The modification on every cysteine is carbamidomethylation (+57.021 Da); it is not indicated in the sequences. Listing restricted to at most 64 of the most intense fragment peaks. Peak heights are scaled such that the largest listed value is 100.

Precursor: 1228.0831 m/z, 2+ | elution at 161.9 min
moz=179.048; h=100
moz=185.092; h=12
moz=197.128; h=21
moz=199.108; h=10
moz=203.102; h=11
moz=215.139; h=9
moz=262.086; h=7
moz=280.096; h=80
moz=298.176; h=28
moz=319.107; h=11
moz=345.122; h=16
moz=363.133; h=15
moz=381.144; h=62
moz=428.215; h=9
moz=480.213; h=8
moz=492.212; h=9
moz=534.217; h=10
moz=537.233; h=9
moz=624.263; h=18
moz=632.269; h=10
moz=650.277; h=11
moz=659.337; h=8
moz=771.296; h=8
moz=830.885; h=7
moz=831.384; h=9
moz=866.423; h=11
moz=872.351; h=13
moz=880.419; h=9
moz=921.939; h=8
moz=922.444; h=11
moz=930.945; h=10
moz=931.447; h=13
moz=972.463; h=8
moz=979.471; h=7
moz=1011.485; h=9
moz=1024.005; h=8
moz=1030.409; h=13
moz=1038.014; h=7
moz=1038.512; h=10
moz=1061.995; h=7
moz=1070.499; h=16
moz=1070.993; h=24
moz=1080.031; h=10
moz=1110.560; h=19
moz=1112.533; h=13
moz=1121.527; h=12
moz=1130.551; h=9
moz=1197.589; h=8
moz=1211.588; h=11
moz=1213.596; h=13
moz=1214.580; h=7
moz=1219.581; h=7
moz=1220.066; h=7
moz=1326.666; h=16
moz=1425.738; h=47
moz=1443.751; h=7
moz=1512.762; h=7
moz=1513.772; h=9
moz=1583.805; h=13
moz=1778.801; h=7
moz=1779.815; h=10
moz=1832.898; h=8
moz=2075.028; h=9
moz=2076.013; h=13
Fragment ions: 179.05: y1, 185.09: internal-TT-H2O, 197.13: b2-H2O, 199.11: internal-TP, 203.10: internal-TT, 215.14: b2, 262.09: y2-H2O, 280.10: y2, 298.18: b3-H2O, 363.13: y3-H2O, 381.14: y3, 480.21: y4, 534.22: internal-PTYGD, 537.23: y5, 624.26: y6, 659.34: b6-H2O, 771.30: y7, 831.38: b8-H2O, 872.35: y8, 979.47: b19-H2O 2+, 1030.41: y10, 1038.01: b20 2+, 1038.51: b20 2+ isotope, 1070.50: y20 2+, 1070.99: y20 2+ isotope, 1080.03: b21-NH3 2+, 1130.55: b22-NH3 2+, 1213.60: b11, 1219.58: parent-NH3 2+, 1326.67: b12, 1425.74: b13, 1512.76: b14, 1513.77: b14 isotope, 1583.81: b15, 1778.80: y17, 1779.82: y17 isotope, 2075.03: b20
Peptide: LTTPTYGDLNHLVSATM(ox)SGVTTC - 0.99
Modifications: oxidation on M17 | Formula: C103H167N27O38S2 | Monoisotopic mass: 2454.1407 Da | Bond coverage: 15 of 22

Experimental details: The sample was sourced from Homo sapiens. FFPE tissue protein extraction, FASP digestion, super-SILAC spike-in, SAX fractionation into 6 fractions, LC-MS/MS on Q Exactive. Conditions of this sample: material: FFPE prostate tissue; extract: whole cell protein extract; method: super-SILAC spike-in, SAX fractionation, Q Exactive. These are HCD spectra.